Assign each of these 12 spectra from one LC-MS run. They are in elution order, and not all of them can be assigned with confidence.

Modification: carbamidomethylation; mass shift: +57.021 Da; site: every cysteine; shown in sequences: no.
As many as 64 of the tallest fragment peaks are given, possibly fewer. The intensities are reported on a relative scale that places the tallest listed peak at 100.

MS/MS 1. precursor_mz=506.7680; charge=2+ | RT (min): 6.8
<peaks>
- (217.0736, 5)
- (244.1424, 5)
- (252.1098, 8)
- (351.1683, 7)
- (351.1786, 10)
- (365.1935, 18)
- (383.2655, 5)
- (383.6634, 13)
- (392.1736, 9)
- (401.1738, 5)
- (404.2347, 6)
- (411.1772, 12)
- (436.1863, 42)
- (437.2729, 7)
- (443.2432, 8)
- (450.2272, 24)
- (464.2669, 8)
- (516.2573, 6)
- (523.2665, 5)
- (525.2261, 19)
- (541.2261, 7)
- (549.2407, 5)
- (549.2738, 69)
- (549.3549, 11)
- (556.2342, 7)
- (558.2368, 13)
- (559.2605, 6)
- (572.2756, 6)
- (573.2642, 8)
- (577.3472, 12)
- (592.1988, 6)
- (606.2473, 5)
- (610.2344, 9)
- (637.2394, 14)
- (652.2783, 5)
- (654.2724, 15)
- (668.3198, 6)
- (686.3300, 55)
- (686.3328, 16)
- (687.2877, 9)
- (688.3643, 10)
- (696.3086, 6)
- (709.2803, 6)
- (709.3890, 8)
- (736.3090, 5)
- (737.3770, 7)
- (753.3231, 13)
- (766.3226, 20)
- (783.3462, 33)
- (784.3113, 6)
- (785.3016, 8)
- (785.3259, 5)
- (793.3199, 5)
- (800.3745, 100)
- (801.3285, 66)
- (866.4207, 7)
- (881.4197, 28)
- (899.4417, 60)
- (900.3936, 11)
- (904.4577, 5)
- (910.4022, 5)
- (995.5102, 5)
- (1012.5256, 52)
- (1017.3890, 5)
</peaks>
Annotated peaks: [(549.27, "y4"), (252.11, "b2"), (351.18, "b3"), (464.27, "b4"), (866.42, "b7"), (736.31, "b6-NH3"), (1012.53, "prec")]
Likeliest peptide: HNVICELK, probability 55%

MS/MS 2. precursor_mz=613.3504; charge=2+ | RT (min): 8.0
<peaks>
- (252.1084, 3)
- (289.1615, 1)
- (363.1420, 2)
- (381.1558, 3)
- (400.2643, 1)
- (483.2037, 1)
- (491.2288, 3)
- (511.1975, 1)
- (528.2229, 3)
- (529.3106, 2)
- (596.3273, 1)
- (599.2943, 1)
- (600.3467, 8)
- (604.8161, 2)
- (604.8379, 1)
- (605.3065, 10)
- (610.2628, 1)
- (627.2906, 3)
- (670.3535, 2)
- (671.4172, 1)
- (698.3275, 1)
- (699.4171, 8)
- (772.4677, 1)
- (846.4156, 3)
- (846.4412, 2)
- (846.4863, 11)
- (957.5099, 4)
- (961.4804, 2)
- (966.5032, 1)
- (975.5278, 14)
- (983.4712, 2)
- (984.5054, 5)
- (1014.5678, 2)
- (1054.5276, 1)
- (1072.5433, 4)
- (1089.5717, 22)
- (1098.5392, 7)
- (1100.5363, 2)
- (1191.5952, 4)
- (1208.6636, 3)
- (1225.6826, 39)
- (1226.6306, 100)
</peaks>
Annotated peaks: [(670.35, "y6"), (984.51, "y9"), (966.50, "b9"), (604.84, "prec-NH3++"), (1225.68, "prec")]
Likeliest peptide: KISNIEHGSLK, probability 50%

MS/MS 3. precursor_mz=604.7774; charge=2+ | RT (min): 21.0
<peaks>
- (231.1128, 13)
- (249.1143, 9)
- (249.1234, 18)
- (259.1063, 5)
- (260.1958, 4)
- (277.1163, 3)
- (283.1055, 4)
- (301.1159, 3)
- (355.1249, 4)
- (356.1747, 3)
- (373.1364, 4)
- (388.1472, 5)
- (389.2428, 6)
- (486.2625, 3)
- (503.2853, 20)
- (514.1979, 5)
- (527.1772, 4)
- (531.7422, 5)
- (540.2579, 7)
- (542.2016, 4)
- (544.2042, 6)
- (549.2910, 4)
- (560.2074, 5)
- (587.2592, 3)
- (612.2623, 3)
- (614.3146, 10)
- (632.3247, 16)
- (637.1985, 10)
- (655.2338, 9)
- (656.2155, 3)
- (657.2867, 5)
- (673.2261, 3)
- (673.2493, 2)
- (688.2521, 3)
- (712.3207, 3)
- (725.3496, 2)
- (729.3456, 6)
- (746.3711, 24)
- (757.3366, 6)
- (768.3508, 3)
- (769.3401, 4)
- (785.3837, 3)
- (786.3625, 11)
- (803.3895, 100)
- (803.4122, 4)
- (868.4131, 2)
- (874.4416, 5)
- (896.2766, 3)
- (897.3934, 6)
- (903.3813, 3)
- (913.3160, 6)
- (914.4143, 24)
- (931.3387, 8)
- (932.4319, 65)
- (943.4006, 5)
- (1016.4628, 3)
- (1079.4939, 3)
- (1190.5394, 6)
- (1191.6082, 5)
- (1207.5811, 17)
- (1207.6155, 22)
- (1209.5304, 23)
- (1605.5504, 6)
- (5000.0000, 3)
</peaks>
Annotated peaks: [(260.20, "y2"), (389.24, "y3"), (632.32, "y5"), (746.37, "y6"), (932.43, "y8"), (1079.49, "y9"), (540.26, "y9++"), (277.12, "b2"), (614.31, "y5-H2O"), (729.35, "y6-NH3"), (914.41, "y8-H2O"), (531.74, "y9-NH3++"), (259.11, "b2-H2O"), (560.21, "b5-NH3"), (931.34, "b8-H2O"), (249.12, "a2"), (301.12, "internal-ADN"), (355.12, "internal-DQE-H2O"), (373.14, "internal-DQE")]
Likeliest peptide: EFADNDQELK, probability 95%
Mods: none; Precursor error: +3.8 ppm; Bonds covered: 6 of 9; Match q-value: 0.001; From protein: UDP-N-acetylglucosamine--peptide N-acetylglucosaminyltransferase SPINDLY (EDS130_LOCUS33140, A0A815H9E2)

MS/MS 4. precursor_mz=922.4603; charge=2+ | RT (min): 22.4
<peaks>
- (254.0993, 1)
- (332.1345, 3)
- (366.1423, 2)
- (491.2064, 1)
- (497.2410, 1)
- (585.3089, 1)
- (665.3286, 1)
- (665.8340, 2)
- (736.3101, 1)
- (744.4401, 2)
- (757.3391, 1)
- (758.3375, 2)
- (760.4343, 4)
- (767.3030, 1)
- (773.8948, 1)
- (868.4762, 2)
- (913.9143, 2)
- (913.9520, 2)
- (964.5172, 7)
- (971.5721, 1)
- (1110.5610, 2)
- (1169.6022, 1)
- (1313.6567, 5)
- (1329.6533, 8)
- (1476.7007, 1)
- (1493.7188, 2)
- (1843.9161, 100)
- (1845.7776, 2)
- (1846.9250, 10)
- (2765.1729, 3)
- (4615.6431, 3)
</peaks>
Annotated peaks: [(744.44, "y6"), (971.57, "y8"), (1329.65, "y11"), (665.33, "y11++"), (758.34, "b7"), (757.34, "b13++"), (497.24, "b5-H2O"), (913.95, "prec-NH3++"), (1843.92, "prec"), (665.83, "y11++ M+1")]
Likeliest peptide: LADSQQDDVQRQEALK, probability 90%
Mods: none; Precursor error: -0.6 ppm; Bonds covered: 5 of 15; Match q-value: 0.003; From protein: Aspergillus nuclease S(1) (EDS130_LOCUS20380, A0A814W9D5)

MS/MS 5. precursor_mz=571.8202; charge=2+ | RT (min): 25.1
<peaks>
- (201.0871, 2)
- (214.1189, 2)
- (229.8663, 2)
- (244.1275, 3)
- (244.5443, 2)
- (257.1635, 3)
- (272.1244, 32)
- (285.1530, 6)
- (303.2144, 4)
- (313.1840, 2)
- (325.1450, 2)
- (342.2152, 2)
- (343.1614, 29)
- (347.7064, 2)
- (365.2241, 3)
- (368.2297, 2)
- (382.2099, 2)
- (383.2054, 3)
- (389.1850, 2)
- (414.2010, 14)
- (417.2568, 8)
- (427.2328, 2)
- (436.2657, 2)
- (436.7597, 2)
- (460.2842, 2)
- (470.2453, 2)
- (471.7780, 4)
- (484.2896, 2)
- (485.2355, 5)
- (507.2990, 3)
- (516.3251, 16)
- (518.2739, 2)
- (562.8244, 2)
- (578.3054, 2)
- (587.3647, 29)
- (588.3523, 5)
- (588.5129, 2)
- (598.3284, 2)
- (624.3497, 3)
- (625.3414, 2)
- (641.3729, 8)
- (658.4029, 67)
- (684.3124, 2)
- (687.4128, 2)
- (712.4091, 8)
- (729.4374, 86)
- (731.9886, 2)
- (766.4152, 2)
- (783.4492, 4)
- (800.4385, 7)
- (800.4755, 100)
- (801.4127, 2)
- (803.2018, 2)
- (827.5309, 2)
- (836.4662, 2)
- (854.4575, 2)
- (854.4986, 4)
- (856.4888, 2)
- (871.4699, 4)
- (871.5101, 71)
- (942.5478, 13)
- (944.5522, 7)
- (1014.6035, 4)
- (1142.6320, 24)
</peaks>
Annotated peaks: [(417.26, "y3"), (658.40, "y5"), (729.44, "y6"), (365.22, "y6++"), (285.15, "b3"), (414.20, "b4"), (485.24, "b5"), (598.33, "b6"), (854.46, "b8"), (641.37, "y5-NH3"), (712.41, "y6-NH3"), (836.47, "b8-H2O"), (257.16, "a3"), (1142.63, "prec"), (484.29, "internal-LQKN")]
Likeliest peptide: NLGEALQKNR, probability 70%

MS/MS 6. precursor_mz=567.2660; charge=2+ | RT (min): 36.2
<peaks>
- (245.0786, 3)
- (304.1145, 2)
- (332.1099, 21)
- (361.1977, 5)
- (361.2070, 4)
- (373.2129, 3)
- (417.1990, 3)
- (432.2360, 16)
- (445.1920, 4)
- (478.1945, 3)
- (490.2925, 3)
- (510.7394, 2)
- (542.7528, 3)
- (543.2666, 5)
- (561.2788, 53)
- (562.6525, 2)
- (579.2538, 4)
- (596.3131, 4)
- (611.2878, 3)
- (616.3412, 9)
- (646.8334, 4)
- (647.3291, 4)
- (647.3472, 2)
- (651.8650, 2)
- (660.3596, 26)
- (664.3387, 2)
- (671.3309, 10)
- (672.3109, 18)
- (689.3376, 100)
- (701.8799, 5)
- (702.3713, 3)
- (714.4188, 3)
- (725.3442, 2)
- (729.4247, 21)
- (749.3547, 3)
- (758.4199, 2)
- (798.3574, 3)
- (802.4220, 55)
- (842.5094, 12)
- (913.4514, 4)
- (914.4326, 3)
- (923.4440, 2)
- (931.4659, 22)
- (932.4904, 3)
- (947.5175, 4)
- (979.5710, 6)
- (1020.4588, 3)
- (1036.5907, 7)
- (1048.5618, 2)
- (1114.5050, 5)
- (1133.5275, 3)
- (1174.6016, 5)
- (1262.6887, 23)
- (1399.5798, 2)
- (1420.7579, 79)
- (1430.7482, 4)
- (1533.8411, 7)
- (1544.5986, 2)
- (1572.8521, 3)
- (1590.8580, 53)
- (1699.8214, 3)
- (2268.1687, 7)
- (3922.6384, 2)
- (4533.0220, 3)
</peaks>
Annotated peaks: [(361.20, "y2"), (432.24, "y3"), (561.28, "y4"), (689.34, "y5"), (802.42, "y6"), (931.47, "y7"), (332.11, "b3"), (445.19, "b4"), (543.27, "y4-H2O"), (671.33, "y5-H2O"), (672.31, "y5-NH3"), (913.45, "y7-H2O"), (914.43, "y7-NH3"), (304.11, "a3"), (417.20, "a4"), (1133.53, "prec"), (245.08, "internal-DE")]
Likeliest peptide: SDELQEAWR, probability 98%
Mods: none; Precursor error: +2.2 ppm; Bonds covered: 6 of 8; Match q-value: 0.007

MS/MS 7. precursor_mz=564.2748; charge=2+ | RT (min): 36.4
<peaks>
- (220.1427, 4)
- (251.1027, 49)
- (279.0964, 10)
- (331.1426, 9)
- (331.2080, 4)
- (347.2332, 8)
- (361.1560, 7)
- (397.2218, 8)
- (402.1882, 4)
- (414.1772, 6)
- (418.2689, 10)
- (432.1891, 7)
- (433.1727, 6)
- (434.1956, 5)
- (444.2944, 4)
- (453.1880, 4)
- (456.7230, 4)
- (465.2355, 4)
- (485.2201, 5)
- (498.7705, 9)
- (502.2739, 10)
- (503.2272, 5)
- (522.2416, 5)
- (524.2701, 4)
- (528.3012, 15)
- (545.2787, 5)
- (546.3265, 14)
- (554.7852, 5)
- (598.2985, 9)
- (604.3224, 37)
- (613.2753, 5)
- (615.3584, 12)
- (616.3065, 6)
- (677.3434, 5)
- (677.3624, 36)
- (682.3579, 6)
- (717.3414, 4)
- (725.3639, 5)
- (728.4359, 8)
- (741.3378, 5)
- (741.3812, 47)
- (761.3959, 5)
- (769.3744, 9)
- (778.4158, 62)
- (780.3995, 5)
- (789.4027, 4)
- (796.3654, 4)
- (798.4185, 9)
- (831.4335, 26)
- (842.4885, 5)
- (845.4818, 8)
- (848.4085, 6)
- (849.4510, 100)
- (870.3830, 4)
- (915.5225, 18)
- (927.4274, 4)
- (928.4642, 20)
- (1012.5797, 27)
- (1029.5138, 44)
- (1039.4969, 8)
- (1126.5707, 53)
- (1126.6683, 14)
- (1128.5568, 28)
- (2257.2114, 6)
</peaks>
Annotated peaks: [(347.23, "y3"), (418.27, "y4"), (546.33, "y5"), (677.36, "y6"), (778.42, "y7"), (849.45, "y8"), (279.10, "b2"), (761.40, "y7-NH3"), (831.43, "y8-H2O"), (433.17, "b4-H2O"), (251.10, "a2"), (331.14, "internal-MQA"), (361.16, "internal-TMQ"), (432.19, "internal-ATMQ")]
Likeliest peptide: DYATMQALSK, probability 98%
Mods: none; Precursor error: +1.9 ppm; Bonds covered: 6 of 9; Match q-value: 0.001

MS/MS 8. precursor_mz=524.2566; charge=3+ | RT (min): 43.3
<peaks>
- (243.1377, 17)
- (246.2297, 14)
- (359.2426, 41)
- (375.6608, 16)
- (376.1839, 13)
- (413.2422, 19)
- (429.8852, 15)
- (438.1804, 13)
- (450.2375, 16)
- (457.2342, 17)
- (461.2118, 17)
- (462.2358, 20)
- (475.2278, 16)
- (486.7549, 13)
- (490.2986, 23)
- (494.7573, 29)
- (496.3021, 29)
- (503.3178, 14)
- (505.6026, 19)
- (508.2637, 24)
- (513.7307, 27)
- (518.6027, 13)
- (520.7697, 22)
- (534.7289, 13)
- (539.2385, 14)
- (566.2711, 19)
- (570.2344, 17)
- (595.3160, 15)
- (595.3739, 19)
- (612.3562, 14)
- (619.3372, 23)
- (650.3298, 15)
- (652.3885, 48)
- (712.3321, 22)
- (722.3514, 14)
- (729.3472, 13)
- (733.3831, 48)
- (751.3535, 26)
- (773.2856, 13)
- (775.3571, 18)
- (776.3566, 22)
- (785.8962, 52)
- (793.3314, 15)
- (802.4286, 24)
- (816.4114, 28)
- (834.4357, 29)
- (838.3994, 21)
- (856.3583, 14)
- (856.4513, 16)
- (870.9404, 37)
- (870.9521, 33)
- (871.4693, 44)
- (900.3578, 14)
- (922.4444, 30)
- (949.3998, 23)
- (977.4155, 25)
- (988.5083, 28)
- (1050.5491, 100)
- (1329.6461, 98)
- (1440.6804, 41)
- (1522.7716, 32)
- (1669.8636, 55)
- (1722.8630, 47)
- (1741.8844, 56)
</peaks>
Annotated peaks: [(359.24, "y3"), (496.30, "y4"), (595.37, "y5"), (652.39, "y6")]
Likeliest peptide: WPHYDGYGVHLAR, probability 75%

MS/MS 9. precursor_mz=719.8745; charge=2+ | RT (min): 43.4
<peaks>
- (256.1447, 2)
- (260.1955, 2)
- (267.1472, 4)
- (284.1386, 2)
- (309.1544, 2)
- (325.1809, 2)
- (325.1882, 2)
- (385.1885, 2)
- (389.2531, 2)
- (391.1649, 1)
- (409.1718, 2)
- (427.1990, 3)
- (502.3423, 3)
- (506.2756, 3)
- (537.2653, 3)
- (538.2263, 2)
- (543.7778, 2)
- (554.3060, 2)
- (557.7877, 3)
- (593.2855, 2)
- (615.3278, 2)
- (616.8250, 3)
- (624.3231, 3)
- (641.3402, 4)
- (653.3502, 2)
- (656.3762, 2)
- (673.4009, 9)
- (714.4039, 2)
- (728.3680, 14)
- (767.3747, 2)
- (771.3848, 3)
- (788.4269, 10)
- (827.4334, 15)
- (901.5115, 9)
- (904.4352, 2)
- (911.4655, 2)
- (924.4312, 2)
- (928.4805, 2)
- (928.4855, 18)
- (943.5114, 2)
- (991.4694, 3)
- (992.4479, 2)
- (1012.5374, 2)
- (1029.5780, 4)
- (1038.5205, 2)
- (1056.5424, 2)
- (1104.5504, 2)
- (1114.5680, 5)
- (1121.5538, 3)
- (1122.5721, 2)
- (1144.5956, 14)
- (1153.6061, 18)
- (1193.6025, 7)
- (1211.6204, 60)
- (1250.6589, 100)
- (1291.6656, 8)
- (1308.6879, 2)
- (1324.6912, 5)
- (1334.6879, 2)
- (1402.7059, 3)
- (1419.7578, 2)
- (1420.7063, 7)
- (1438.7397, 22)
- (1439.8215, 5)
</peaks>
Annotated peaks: [(554.31, "y4"), (641.34, "y5"), (728.37, "y6"), (827.43, "y7"), (928.49, "y8"), (1114.57, "y9"), (557.79, "y9++"), (1211.62, "y10"), (325.19, "b3"), (911.47, "y8-NH3"), (1193.60, "y10-H2O"), (1438.74, "prec"), (385.19, "internal-PWT")]
Likeliest peptide: NLPWTVSSHELR, probability 99%
Mods: none; Precursor error: -1.4 ppm; Bonds covered: 7 of 11; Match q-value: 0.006

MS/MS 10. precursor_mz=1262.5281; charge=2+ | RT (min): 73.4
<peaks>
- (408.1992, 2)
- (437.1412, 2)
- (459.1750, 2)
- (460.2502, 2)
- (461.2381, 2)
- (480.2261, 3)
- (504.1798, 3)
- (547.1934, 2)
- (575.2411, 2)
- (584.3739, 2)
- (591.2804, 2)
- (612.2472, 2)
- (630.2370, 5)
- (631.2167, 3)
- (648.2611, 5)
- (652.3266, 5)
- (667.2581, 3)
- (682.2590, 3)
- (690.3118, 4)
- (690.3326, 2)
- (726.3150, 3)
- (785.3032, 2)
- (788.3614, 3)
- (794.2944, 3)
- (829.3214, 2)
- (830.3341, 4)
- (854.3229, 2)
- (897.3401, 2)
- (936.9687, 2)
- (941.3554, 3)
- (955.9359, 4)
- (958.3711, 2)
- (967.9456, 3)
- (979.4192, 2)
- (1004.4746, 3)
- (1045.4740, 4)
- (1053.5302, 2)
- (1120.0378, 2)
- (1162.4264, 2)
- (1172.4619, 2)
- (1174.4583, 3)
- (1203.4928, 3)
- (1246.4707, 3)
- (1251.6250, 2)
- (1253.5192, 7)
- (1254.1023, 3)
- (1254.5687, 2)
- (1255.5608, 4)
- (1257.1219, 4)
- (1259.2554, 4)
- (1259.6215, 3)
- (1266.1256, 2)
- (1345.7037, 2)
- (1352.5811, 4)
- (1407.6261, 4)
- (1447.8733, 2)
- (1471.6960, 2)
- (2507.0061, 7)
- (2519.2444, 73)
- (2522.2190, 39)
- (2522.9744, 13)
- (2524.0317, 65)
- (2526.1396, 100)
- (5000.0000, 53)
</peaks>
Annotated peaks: [(652.33, "y6"), (1352.58, "y11"), (726.32, "y12++"), (437.14, "b3"), (958.37, "b7"), (1172.46, "b9"), (575.24, "b4-H2O"), (941.36, "b7-NH3"), (1253.52, "prec-H2O++"), (2524.03, "prec")]
Likeliest peptide: EFCRSYDDVYMNEYSFEAAK, probability 65%

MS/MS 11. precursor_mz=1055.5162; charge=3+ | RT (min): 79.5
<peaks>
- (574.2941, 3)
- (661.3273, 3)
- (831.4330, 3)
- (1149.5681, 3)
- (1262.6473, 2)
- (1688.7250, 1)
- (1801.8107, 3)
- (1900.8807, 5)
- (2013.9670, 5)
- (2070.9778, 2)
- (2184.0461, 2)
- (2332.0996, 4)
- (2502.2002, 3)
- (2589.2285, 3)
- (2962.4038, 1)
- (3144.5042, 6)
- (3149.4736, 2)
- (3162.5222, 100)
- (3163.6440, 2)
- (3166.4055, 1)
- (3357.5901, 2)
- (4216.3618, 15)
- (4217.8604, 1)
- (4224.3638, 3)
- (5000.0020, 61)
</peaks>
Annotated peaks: [(574.29, "y5"), (661.33, "y6"), (831.43, "y8"), (1688.73, "b15"), (1801.81, "b16"), (1900.88, "b17")]
Likeliest peptide: LAPFHGPGHWNDPDM(+15.99)IVVGNYGLSPSQSR, probability 60%

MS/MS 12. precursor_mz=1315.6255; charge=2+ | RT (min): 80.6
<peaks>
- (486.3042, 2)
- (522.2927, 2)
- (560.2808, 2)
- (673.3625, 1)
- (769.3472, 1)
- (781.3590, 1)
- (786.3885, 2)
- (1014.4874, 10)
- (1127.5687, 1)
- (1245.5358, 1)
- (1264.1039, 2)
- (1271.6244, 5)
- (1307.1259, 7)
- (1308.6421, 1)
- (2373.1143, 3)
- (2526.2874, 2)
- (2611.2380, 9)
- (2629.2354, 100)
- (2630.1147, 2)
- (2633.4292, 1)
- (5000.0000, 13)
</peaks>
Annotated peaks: [(560.28, "y5"), (673.36, "y6"), (1014.49, "y9"), (1127.57, "y10"), (2373.11, "y22")]
Likeliest peptide: EQVLADM(+15.99)DESQIGALPEDIANEAR, probability 60%

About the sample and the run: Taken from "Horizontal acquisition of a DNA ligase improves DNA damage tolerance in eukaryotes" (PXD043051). Material from Adineta vaga was analysed. Experimental condition: material: whole animal soluble protein extract. Proteolysis was carried out with trypsin. Spectra from timsTOF Pro.